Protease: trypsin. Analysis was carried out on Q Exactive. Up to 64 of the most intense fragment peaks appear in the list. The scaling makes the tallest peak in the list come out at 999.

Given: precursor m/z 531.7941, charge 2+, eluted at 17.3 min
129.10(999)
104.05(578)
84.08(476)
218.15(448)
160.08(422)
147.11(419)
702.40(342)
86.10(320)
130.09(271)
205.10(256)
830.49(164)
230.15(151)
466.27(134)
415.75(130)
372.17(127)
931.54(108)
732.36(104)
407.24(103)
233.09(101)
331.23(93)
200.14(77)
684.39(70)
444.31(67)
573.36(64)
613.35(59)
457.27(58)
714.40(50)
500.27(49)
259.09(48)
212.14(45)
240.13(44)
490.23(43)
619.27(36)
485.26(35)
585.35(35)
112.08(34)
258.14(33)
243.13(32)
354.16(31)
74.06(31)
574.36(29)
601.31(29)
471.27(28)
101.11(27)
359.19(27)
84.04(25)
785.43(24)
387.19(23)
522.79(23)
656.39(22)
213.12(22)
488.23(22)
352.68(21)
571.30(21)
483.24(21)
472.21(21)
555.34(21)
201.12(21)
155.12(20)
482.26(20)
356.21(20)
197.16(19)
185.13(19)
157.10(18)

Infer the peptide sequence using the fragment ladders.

The precursor has m/z 531.7941 and charge 2+, which gives a neutral mass of 1061.574 Da.

With water plus a proton (19.018) as the starting point, the y ladder from the C-terminus reads:
y1 147.11: +128.09 = K
y2 218.15: +71.04 = A
y3 331.23: +113.08 = L/I
y4 444.31: +113.08 = L/I
y5 573.36: +129.05 = E
y6 702.40: +129.04 = E
y7 830.49: +128.09 = K
y8 931.54: +101.05 = T
From the last y ion to the whole peptide (MH+): 131.04 = M

With a proton (1.007) as the starting point, the b ladder from the N-terminus reads:
b2 233.09: +232.08 = perhaps M + T (order unknown)
b4 490.23: +257.14 = perhaps E + K, or R + T (order unknown)
b5 619.27: +129.04 = E
b6 732.36: +113.09 = L/I
Remaining mass between the last b ion and MH+ - H2O: 312.21 = tentatively R + R

The assignment is MTKEELIAK, and calculation gives its mass as 1061.579 Da. These steps cannot tell L from I.

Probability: 99%
Peaks accounted for: 147.11 -> y1, 218.15 -> y2, 331.23 -> y3, 444.31 -> y4, 573.36 -> y5, 702.40 -> y6, 830.49 -> y7, 415.75 -> y7²⁺, 931.54 -> y8, 466.27 -> y8²⁺, 233.09 -> b2, 490.23 -> b4, 619.27 -> b5, 732.36 -> b6, 129.10 -> y1-H2O, 130.09 -> y1-NH3, 200.14 -> y2-H2O, 201.12 -> y2-NH3, 555.34 -> y5-H2O, 684.39 -> y6-H2O, 407.24 -> y7-NH3²⁺, 457.27 -> y8-H2O²⁺, 472.21 -> b4-H2O, 205.10 -> a2, 522.79 -> precursor-H2O²⁺, 185.13 -> int(IA), 212.14 -> int(TK-H2O), 230.15 -> int(TK), 240.13 -> int(KE-H2O), 243.13 -> int(EL), 258.14 -> int(KE), 259.09 -> int(EE), 354.16 -> int(EEL-H2O), 356.21 -> int(ELI), 359.19 -> int(TKE), 372.17 -> int(EEL), 387.19 -> int(KEE), 485.26 -> int(EELI), 488.23 -> int(TKEE), 500.27 -> int(KEEL), 74.06 -> Imm-T, 84.04 -> Imm-E-H2O, 84.08 -> Imm-K-NH3, 86.10 -> Imm-L/I, 101.11 -> Imm-K, 104.05 -> Imm-M